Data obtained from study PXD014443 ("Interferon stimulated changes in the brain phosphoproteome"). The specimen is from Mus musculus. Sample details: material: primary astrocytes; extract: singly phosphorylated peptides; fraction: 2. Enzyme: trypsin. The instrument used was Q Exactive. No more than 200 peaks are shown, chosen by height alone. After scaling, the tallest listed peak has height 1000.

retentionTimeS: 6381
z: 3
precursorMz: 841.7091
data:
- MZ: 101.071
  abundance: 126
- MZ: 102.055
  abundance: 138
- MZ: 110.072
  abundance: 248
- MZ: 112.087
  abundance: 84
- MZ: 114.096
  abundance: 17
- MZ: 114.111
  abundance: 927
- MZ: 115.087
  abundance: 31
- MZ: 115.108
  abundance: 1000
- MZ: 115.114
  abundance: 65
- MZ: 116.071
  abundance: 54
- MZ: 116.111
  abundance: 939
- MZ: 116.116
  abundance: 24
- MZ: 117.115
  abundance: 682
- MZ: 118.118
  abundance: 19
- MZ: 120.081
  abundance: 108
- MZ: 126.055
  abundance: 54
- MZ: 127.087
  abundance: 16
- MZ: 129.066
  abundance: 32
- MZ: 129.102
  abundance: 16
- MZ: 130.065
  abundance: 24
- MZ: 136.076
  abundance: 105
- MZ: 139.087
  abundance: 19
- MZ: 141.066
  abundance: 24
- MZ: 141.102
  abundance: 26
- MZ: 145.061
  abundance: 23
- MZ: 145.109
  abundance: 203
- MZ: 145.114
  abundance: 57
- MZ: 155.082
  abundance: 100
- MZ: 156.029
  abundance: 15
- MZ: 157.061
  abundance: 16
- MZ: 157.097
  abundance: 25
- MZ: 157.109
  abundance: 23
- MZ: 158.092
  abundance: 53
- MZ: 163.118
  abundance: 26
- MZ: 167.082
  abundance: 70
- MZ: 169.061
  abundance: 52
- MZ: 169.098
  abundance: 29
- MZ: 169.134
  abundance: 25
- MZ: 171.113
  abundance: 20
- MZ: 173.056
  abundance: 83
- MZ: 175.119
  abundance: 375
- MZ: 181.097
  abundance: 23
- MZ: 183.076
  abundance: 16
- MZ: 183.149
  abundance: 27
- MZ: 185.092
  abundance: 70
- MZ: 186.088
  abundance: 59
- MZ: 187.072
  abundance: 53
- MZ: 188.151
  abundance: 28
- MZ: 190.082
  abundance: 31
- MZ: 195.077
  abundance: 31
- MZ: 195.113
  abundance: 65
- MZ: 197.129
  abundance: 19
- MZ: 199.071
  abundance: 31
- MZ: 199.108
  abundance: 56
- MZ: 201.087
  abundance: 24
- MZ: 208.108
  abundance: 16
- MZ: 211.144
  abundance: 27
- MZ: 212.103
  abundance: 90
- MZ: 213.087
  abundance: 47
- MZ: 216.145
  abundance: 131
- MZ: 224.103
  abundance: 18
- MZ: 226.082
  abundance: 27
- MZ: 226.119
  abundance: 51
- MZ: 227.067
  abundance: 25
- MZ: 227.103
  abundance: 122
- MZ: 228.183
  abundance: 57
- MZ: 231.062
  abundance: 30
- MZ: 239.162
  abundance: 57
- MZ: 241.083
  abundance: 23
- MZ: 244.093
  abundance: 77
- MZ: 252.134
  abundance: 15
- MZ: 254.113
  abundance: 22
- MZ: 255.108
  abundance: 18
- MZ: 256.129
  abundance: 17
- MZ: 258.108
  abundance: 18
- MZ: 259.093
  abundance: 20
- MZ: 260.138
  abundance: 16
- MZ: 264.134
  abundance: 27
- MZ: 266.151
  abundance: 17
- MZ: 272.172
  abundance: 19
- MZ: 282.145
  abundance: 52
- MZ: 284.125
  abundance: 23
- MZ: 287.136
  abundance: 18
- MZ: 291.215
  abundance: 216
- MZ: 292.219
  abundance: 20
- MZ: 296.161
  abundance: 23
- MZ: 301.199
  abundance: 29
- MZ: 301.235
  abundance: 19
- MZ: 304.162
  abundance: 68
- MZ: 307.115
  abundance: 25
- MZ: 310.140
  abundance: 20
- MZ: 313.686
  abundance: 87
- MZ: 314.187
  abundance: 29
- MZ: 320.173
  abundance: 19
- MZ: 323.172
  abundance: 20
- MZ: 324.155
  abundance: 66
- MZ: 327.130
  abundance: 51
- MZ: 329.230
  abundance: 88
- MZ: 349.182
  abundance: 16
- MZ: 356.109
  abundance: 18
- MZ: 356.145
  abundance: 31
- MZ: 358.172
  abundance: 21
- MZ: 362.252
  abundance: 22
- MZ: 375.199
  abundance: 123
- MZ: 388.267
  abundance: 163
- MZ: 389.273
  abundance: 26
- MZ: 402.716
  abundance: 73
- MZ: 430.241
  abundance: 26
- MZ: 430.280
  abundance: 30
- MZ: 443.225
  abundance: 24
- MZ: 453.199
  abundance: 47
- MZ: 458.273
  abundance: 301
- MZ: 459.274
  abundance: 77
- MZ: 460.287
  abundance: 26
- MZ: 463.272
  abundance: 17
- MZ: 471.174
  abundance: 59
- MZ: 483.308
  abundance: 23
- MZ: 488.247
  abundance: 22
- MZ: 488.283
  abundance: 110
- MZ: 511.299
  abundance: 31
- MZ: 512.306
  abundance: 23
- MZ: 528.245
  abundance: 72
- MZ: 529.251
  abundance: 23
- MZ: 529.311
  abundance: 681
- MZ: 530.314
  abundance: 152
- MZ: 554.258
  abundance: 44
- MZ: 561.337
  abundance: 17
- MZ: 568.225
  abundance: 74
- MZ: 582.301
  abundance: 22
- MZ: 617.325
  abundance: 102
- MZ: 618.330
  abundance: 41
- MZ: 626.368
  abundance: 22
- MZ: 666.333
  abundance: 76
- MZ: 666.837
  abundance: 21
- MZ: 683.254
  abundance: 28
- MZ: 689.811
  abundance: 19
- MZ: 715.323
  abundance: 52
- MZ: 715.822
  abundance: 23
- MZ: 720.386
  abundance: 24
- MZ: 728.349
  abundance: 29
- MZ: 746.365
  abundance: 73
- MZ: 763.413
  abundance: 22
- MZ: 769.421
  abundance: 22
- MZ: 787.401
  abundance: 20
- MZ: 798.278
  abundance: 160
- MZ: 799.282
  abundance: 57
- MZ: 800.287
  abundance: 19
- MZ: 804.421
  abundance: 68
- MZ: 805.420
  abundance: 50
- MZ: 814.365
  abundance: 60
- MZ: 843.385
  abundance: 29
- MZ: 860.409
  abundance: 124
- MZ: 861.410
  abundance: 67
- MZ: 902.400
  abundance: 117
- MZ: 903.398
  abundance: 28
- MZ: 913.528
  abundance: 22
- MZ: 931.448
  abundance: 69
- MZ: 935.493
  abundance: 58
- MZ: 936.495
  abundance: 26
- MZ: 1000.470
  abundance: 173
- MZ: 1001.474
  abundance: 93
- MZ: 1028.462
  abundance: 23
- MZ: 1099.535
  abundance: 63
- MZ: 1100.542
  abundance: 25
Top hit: [iTRAQ4plex]-ALEAPPEEDDDVS[Phospho]ANEELAER (90%)
Modified residues: an iTRAQ 4-plex tag on the N-terminus and phosphorylation on S13; Molecular formula: C98[13C]3H160N26[15N]O46P; Monoisotopic mass: 2522.0819 Da; Error: +9.3 ppm; Backbone bonds with an ion: 13 of 20; Observed mass: 2522.105 Da; Order taken from the database: P6-S13
Fragment ions:
175.12 y1
304.16 y2
375.20 y3
488.28 y4
617.33 y5
746.37 y6
860.41 y7
931.45 y8
216.15 b1
329.23 b2
458.27 b3
529.31 b4
626.37 b5
157.11 y1-H2O
158.09 y1-NH3
287.14 y2-NH3
358.17 y3-NH3
843.39 y7-NH3
1000.47 y9-H3PO4
1099.54 y10-H3PO4
511.30 b4-H2O
188.15 a1
301.24 a2
430.28 a3
266.15 internal APP
324.16 internal PPE
356.15 internal PEE
453.20 internal PPEE
471.17 internal PEED
568.23 internal PPEED
683.25 internal PPEEDD
102.06 imm. E
112.09 imm. R-NH3
145.11 intact tag
114.11 reporter ion
115.11 reporter ion
115.11 reporter ion
116.11 reporter ion
116.12 reporter ion
117.12 reporter ion
118.12 reporter ion M+1
459.27 b3 M+1
530.31 b4 M+1
618.33 y5 M+1
861.41 y7 M+1
1001.47 y9-H3PO4 M+1
1100.54 y10-H3PO4 M+1